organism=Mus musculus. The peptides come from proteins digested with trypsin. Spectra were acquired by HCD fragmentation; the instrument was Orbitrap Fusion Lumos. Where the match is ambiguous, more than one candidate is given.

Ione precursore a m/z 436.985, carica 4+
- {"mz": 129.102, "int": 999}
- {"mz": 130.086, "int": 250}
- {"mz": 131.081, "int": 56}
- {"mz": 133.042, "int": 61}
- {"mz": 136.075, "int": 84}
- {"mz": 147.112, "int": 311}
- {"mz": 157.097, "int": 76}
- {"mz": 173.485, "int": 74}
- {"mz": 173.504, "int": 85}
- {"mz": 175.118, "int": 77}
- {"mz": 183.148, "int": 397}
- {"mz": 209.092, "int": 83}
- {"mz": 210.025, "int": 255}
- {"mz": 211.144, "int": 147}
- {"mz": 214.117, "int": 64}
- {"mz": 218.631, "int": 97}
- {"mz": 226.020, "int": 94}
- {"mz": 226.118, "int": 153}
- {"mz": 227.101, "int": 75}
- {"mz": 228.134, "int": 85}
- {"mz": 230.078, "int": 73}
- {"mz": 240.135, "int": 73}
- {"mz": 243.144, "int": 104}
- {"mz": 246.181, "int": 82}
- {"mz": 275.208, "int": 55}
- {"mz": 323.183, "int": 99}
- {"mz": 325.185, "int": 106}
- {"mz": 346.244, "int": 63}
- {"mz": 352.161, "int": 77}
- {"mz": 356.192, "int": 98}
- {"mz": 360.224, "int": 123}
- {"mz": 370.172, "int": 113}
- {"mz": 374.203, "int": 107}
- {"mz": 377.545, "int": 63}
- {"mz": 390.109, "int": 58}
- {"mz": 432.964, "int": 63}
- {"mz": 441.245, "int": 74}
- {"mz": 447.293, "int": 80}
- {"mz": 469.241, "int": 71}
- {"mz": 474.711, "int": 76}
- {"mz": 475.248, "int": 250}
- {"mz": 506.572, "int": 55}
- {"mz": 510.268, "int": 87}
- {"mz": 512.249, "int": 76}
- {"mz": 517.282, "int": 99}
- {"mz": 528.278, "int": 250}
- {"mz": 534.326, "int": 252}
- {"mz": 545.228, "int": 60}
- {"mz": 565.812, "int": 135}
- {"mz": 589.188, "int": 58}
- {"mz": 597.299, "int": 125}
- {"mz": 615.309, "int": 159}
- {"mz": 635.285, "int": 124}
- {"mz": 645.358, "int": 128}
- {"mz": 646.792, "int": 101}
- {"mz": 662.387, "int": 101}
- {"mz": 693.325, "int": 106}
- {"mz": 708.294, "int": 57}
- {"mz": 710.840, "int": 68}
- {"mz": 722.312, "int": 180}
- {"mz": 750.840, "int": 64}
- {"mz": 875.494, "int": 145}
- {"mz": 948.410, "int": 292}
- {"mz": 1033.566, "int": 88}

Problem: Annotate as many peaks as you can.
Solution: 147.112 = y1, 275.208 = y2, 346.244 = y3, 447.293 = y4, 534.326 = y5, 662.387 = y6, 875.494 = y9, 1033.566 = y11, 517.282 = y11(2+), 565.812 = y12(2+), 377.545 = y12(3+), 374.203 = b4, 528.278 = b6, 615.309 = b7, 129.102 = y1-H2O, 130.086 = y1-NH3, 645.358 = y6-NH3, 323.183 = y6-NH3(2+), 356.192 = b4-H2O, 510.268 = b6-H2O, 597.299 = b7-H2O, 214.117 = internal GGV, 370.172 = internal PSAGG, 469.241 = internal PSAGGV

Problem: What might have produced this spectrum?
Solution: KTGSPGSPSAGGVQSTAKK - 0.99
Probable co-eluting peptide: PINKSEKPESC(cam)DNVK, charge 4, m/z 436.97; its peaks: 211.144 = b2, 246.181 = y2, 325.185 = b3, 360.224 = y3, 475.248 = y4, 635.285 = y5, 722.312 = y6, 948.410 = y8